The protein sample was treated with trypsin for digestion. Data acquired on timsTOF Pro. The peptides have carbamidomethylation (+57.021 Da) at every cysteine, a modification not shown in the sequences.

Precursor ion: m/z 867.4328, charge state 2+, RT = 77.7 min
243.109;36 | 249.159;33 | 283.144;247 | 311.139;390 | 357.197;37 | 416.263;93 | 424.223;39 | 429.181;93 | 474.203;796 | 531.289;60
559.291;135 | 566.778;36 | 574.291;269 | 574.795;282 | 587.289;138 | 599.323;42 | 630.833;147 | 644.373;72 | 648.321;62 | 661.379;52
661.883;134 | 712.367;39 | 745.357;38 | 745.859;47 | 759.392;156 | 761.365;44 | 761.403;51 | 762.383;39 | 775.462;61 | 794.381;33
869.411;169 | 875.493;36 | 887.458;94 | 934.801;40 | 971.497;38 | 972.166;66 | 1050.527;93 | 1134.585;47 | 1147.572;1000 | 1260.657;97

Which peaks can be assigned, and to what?
416.26 -> y3 +LQR; 531.29 -> y4 +D; 644.37 -> y5 +I; 887.46 -> y7 +QD; 1050.53 -> y8 +Y; 1147.57 -> y9 +P; 574.29 -> y9(2+); 1260.66 -> y10 +L; 630.83 -> y10(2+); 712.37 -> y11(2+) +Y; 311.14 -> b2 +YF; 474.20 -> b3 +Y; 587.29 -> b4 +L; 283.14 -> a2; 559.29 -> a4; 424.22 -> internal FYL; 574.80 -> y9(2+) isotope

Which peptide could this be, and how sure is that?
YFYLPYQDIDLQR - 99%

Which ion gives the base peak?
The peak at m/z 1147.572 is the ion y9, which here means the last 9 residues (PYQDIDLQR), charge 1+.

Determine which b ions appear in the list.
b2, b3 and b4.

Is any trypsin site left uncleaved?
None present.

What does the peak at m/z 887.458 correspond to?
The ion y7 gives the peak at m/z 887.458; it corresponds to the last 7 residues (QDIDLQR), charge 1+.